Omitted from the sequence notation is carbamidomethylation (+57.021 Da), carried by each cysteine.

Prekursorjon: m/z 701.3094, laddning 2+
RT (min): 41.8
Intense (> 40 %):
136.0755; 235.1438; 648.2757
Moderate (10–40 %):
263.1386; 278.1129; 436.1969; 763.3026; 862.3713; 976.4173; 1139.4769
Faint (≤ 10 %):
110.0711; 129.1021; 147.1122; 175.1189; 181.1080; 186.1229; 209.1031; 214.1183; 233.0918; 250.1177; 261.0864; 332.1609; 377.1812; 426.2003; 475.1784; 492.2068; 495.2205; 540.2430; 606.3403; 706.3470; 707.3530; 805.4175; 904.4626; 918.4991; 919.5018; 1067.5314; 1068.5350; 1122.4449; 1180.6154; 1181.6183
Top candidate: YVYNVDPDCTR
Assignment confidence: secure, 99%
Modifications: only the fixed ones; Molecular formula: C60H88N16O21S; Monoisotopic mass: 1400.6031 Da; Bonds covered: 7 of 10; Source protein: Peptidase M20 dimerisation domain-containing protein (A0A7M7HCK2); Residues: 407-417; Species: Nasonia vitripennis; Stretches of unproven order: Y1-V2, P7-D8, C9-T10
Assigned peaks: imm. Y (136.08) | y1 (175.12) | int(NV-CO) (186.12) | int(NV) (214.12) | a2 (235.14) | int(YN-CO) (250.12) | b2 (263.14) | int(YN) (278.11) | int(VYN) (377.18) | b3 (426.20) | y3 (436.20) | int(YNVD) (492.21) | b4 (540.24) | y5 (648.28) | y6 (763.30) | y7 (862.37) | y8 (976.42) | y9-NH3 (1122.44) | y9 (1139.48)
Probably co-isolated: HAPGLTEVIIYSSPDDKKK, charge 3, m/z 700.05; its peaks: y1 (147.11) | b2 (209.10) | b7 (706.35) | b8 (805.42) | b9 (918.50) | y9 (1067.53) | y10 (1180.62)

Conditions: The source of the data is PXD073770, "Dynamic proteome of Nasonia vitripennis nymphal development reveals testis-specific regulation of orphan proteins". The analysed material came from Nasonia vitripennis. Peptides were generated by digestion with trypsin. Run on Q Exactive HF.